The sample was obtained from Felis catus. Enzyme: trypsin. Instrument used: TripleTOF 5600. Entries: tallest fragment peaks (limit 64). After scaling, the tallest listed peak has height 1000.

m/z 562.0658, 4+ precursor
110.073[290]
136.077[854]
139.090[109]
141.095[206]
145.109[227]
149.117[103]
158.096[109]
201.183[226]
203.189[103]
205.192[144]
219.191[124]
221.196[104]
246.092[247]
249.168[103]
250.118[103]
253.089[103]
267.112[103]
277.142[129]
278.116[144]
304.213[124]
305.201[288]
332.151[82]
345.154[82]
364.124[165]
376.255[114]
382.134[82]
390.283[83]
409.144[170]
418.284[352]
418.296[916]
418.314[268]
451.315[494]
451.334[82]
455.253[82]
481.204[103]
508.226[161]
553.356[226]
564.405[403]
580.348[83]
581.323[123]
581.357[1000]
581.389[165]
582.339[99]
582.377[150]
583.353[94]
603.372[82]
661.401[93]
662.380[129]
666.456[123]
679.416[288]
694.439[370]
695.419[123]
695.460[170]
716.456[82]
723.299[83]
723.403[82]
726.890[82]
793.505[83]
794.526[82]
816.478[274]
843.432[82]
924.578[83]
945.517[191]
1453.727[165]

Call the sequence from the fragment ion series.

Converting the precursor at m/z 562.0658 (4+) to neutral mass gives 2244.234 Da.

With water plus a proton (19.018) as the starting point, the y ladder from the C-terminus reads:
y1 451.315: +432.297 = K(+304.21)
y2 564.405: +113.090 = L/I
y3 679.416: +115.011 = D
y4 816.478: +137.062 = H
y5 945.517: +129.039 = E
End of the y ladder to MH+: 1299.72 = an open gap

The b series is read from the N-terminus and starts from a proton (1.007):
b1 418.296: +417.289 = L/I with the terminal +304.21
b2 581.357: +163.061 = Y
b3 694.439: +113.082 = L/I
b4 793.505: +99.066 = V

From b 793.505, y 945.517 and the neutral mass: 507.23 = an open gap

Combined: [+304.2054]-LYLV[507.23]EHDLK[+304.2054]. These steps give only the mass of each gap. L = Leu or Ile.

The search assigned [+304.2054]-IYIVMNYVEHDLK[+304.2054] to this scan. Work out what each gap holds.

507.23: MNYV, 507.215 by calculation
Calculated mass 2244.244 Da; observed 2244.234 Da.

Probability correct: 0.99
Marked peaks: Imm-H (110.073), Imm-Y (136.077), internal HD (253.089), internal VMN (345.154), internal EHD-H2O (364.124), internal EHD (382.134), b1 (418.296), y1 (451.315), a2 (553.356), y2 (564.405), b2 (581.357), y3-H2O (661.401), a3 (666.456), y3 (679.416), b3 (694.439), y9 2+ (726.890), b4 (793.505), y4 (816.478), y5 (945.517)